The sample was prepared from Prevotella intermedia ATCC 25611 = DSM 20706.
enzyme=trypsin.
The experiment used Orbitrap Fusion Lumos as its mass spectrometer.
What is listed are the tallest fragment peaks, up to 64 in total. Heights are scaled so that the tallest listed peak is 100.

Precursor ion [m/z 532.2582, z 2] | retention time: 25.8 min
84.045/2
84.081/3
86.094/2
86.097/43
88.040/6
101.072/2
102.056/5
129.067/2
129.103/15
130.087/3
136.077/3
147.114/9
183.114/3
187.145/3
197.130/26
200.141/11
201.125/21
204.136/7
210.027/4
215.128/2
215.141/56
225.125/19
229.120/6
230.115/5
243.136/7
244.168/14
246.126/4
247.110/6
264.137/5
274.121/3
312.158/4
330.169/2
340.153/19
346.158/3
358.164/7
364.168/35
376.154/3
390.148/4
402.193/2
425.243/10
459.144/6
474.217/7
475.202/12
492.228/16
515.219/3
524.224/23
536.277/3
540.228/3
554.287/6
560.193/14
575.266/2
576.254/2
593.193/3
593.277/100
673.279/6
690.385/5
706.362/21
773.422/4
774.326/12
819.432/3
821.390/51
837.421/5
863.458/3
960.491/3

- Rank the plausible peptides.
  * ELDITQC[+57.0215]GK, 0.99

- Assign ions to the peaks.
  [(84.045, "imm. E-H2O"), (84.081, "imm. K-NH3"), (86.097, "imm. L/I"), (88.040, "imm. D"), (101.072, "imm. Q"), (102.056, "a1"), (129.103, "y1-H2O"), (130.087, "y1-NH3"), (147.114, "y1"), (201.125, "internal LD-CO"), (204.136, "y2"), (215.141, "a2"), (225.125, "b2-H2O"), (229.120, "internal LD"), (230.115, "internal TQ"), (243.136, "b2"), (330.169, "a3"), (340.153, "b3-H2O"), (346.158, "y3-H2O"), (358.164, "b3"), (364.168, "y3"), (390.148, "internal TQC[+57.0215]"), (402.193, "y7-H2O²⁺"), (474.217, "y4-H2O"), (475.202, "y4-NH3"), (492.228, "y4"), (554.287, "b5-H2O"), (575.266, "y5-H2O"), (576.254, "y5-NH3"), (593.277, "y5"), (706.362, "y6"), (821.390, "y7")]

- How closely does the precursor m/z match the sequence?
  A theoretical m/z of 532.2581 puts the error at +0.3 ppm.

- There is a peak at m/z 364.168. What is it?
  m/z: 364.168 | Ion: y3 | Description: the last 3 residues (CGK), charge 1+

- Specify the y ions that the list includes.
  y1, y2, y3, y4, y5, y6 and y7.

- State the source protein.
  Leucine rich repeat protein (CTM50_09710, A0A2D3NCX1), residues 510 to 518; number of other genes with the same peptide: 13.